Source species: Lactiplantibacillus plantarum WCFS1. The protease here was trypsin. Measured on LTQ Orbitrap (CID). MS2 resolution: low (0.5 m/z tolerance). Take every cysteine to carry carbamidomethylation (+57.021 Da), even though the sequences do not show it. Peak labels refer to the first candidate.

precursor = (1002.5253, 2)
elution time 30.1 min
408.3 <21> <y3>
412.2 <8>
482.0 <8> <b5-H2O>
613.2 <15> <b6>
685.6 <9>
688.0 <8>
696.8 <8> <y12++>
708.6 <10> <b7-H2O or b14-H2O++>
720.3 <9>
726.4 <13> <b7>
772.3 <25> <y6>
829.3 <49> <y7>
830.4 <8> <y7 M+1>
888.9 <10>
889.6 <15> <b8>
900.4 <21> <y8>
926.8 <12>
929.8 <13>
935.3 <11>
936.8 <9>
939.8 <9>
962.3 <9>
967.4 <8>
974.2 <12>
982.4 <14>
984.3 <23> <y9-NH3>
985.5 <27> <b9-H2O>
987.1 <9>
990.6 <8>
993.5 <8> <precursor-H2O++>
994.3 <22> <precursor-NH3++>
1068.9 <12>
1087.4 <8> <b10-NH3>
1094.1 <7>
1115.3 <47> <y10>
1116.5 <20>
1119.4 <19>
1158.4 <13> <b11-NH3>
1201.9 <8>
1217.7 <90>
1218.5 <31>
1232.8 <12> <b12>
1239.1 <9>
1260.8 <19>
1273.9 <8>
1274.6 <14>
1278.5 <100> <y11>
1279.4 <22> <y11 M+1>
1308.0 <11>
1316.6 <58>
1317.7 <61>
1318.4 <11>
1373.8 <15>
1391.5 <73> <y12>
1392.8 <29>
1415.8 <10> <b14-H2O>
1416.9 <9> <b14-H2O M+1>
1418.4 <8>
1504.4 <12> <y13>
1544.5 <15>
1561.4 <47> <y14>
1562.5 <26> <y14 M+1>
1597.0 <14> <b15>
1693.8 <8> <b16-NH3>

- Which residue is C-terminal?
  The residue is lysine (K).

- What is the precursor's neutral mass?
  2003.036 Da; that is (m/z − 1.00728) times 2.

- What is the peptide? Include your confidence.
  * SNLKGIIYNTAGSNYNFK, probability 0.90